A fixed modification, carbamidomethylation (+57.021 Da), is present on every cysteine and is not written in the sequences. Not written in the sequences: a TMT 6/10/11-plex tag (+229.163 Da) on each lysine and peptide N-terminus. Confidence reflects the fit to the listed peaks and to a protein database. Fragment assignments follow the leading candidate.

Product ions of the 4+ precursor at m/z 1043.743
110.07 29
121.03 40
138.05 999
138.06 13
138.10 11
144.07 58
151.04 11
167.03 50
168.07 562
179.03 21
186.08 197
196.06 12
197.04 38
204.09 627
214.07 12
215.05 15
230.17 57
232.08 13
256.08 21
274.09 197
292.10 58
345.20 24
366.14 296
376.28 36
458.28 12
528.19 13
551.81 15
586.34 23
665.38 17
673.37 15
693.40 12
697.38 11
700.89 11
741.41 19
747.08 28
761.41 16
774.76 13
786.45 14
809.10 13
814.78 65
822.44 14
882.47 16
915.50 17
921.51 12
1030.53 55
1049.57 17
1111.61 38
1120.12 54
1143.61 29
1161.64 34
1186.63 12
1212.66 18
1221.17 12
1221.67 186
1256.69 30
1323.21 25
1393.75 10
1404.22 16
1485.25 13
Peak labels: 376.28 (y1 +K); 345.20 (b1 +D); 458.28 (b2 +L); 586.34 (b3 +Q); 673.37 (b4 +S); 786.45 (b5 +L); 915.50 (b6 +E); 1030.53 (b7 +D); 1143.61 (b8 +I); 1256.69 (b9 +L); 1393.75 (b10 +H); 697.38 (b10++); 761.41 (b11++ +Q); 882.47 (y13-H2O++); 138.05 (oxonium HexNAc fragment); 144.07 (oxonium HexNAc fragment); 168.07 (oxonium HexNAc-2H2O); 186.08 (oxonium HexNAc-H2O); 204.09 (oxonium HexNAc); 366.14 (oxonium HexHexNAc); 528.19 (oxonium Hex2HexNAc); 747.08 (Y0+++); 814.78 (Y1+++); 1120.12 (Y0++); 1221.67 (Y1++); 1323.21 (Y2++); 1404.22 (Y3++); 1485.25 (Y4++); 110.07 (imm. H); 230.17 (intact tag)
Proposed peptides:
* DLQSLEDILHQVENK with an N-glycan of about 1931 Da, composition not settled, taking the precursor as the M+2 isotope peak	fairly confident

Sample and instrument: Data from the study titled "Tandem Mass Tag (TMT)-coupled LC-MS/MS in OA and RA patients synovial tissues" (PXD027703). Taxon: Homo sapiens. Sample conditions: run type: fraction series; material: synovial tissue; mixed groups: rheumatoid arthritis pools and osteoarthritis pools; extract: high pH reversed-phase peptide fraction. Proteins were digested with trypsin. Instrument and fragmentation method: Q Exactive, HCD.